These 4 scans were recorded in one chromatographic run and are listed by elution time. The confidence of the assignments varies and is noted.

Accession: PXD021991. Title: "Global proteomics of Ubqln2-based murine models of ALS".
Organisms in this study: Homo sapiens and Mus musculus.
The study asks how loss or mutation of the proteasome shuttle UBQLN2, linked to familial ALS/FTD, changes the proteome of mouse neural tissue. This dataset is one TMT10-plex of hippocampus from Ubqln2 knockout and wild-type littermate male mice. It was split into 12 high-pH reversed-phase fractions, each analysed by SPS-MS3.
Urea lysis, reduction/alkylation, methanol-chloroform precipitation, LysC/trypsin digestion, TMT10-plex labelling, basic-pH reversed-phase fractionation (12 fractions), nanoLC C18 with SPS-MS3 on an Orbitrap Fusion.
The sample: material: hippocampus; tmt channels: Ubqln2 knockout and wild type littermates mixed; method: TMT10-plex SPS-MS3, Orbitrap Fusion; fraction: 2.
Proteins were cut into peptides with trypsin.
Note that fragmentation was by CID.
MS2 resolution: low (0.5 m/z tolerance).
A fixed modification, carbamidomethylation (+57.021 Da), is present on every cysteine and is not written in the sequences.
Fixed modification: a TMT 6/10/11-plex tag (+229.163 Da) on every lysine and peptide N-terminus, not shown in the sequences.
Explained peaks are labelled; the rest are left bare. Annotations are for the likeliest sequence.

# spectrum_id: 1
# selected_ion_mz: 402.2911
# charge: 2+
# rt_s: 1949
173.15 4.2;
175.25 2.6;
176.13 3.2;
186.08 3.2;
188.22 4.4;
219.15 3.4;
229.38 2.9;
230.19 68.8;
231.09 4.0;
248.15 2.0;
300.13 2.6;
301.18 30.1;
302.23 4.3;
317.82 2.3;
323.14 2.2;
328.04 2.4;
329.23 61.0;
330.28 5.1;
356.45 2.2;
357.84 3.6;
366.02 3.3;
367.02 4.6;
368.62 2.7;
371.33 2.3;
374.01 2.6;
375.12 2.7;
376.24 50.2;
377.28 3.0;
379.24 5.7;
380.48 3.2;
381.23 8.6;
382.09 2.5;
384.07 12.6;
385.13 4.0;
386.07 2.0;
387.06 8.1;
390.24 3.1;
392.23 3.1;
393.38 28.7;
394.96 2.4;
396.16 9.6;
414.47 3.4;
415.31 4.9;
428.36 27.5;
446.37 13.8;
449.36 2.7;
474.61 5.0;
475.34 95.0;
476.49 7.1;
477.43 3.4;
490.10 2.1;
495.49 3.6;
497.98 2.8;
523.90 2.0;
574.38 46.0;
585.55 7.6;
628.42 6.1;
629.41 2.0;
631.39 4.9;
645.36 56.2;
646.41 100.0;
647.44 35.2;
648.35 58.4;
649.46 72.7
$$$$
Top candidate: no peptide assigned
Measured neutral mass: 802.568 Da

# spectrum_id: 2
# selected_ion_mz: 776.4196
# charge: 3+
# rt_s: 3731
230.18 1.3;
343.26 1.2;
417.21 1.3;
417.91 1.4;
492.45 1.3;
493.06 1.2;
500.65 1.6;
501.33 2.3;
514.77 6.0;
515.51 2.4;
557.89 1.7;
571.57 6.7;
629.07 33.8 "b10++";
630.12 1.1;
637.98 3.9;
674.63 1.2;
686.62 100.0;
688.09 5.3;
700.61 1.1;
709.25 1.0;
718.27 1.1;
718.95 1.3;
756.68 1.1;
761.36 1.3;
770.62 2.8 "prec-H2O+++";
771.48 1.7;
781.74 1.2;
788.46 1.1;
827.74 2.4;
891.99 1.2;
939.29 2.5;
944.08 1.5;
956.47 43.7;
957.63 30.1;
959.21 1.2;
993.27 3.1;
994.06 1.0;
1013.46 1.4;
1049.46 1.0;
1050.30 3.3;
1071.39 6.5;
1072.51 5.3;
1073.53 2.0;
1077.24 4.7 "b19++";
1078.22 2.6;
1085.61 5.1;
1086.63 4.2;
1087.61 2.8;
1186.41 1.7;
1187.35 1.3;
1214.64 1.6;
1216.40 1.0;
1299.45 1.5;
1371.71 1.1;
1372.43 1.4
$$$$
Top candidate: LVVGSELQSDAQQLSAEAPR
Confidence in the match: tentative
Other candidates: none
Measured neutral mass: 2326.237 Da

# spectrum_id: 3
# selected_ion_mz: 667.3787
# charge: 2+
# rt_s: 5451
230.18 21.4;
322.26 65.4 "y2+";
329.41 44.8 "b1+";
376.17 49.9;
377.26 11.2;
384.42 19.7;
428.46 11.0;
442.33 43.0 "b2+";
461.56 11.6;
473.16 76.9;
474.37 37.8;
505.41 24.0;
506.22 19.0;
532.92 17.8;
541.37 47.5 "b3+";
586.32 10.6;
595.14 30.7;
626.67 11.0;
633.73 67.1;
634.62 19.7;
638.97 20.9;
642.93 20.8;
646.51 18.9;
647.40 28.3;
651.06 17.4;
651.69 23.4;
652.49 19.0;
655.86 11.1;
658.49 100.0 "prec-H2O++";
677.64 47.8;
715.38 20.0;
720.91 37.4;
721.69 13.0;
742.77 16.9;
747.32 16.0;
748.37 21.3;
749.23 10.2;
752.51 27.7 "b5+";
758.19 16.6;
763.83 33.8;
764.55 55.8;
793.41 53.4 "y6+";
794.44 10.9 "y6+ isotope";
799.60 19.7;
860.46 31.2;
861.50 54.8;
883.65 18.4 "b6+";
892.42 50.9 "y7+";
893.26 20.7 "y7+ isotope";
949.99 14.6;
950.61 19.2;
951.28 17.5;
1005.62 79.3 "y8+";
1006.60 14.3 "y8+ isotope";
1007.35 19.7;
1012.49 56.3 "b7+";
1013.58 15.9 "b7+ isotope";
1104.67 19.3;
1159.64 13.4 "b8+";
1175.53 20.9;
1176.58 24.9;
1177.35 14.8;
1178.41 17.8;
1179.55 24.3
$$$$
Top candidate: VIVPNMEFR
Confidence in the match: fairly confident
Other candidates: none
Monoisotopic mass: 1332.7427 Da
Matched intensity: 36%
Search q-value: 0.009
Measured neutral mass: 1332.743 Da

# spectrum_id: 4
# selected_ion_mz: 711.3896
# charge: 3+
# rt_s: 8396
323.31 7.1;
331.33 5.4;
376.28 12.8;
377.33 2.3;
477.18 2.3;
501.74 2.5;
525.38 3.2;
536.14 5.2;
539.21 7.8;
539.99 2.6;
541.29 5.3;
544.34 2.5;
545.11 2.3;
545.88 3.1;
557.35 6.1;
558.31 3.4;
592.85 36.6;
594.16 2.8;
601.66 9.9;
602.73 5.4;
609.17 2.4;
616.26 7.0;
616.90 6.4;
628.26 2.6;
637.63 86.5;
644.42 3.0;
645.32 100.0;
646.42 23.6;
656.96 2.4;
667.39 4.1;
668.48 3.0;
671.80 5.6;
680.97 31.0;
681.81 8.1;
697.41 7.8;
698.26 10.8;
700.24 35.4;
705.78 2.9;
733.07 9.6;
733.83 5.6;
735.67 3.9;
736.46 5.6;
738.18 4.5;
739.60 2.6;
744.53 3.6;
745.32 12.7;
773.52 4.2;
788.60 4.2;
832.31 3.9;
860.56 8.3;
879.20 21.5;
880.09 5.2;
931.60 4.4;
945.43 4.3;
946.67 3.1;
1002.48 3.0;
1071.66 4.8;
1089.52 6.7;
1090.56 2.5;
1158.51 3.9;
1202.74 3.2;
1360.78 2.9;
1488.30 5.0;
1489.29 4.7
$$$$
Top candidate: none found
Measured neutral mass: 2131.147 Da